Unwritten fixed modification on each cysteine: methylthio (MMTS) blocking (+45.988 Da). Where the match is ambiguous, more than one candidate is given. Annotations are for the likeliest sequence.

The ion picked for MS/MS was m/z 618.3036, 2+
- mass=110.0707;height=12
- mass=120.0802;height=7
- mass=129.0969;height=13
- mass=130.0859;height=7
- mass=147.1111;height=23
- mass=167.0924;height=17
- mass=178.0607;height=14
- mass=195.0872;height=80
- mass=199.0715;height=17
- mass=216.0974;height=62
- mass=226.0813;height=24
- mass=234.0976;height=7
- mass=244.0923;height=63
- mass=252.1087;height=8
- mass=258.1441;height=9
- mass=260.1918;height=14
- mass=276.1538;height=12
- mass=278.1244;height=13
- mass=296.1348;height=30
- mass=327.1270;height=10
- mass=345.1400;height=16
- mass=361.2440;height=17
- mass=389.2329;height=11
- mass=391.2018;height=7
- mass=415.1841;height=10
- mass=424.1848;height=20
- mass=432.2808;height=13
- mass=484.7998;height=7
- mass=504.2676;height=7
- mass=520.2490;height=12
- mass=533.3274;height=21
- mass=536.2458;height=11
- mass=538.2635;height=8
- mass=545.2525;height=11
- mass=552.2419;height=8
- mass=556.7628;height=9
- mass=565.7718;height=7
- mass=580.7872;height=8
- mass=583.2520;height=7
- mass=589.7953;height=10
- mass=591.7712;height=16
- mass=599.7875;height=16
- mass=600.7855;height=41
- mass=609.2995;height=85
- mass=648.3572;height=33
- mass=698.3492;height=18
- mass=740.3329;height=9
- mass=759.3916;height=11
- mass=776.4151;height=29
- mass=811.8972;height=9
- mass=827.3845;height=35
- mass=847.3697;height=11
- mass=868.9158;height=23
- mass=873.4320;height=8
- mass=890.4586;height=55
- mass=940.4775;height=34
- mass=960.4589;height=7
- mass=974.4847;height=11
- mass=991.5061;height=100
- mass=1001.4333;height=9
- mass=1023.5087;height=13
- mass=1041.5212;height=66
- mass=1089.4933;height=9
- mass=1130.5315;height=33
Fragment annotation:
ion	m/z
y1 +K	147.11
y2 +E	276.15
y3 +I	389.23
y4 +D	504.27
y6 +GH	698.35
y7 +E	827.38
y8 +I	940.48
y9 +T	1041.52
y10^2 +H	589.80
b2 +GH	195.09
b3 +T	296.13
b5 +IE	538.26
b8 +GHD	847.37
b8^2	424.18
b9 +I	960.46
b10 +E	1089.49
b10^2	545.25
y1-NH3	130.09
y2-H2O	258.14
y9-H2O	1023.51
y10-H2O^2	580.79
b3-H2O	278.12
b4-H2O	391.20
b5-H2O	520.25
b8-H2O^2	415.18
b10-H2O^2	536.25
a2	167.09
p-H2O^2	609.30
imm(H)	110.07
Hits:
* GHTIEGHDIEK 99%
Modified residues: none
Chemical formula: C52H82N16O19
Theoretical neutral mass: 1234.5942 Da
Explained intensity: 44%
Backbone bonds with an ion: 9 of 10
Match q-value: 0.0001
Protein: Jacalin-type lectin domain-containing protein (POCTA_138.1.T0390072, A0A8S1U9U7)
Residues: 59-69

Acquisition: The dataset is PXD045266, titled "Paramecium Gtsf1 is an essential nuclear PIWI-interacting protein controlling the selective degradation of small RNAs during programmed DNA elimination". The sample was taken from Paramecium triaurelia. Proteolysis was carried out with trypsin. These spectra were measured on LTQ Orbitrap Elite.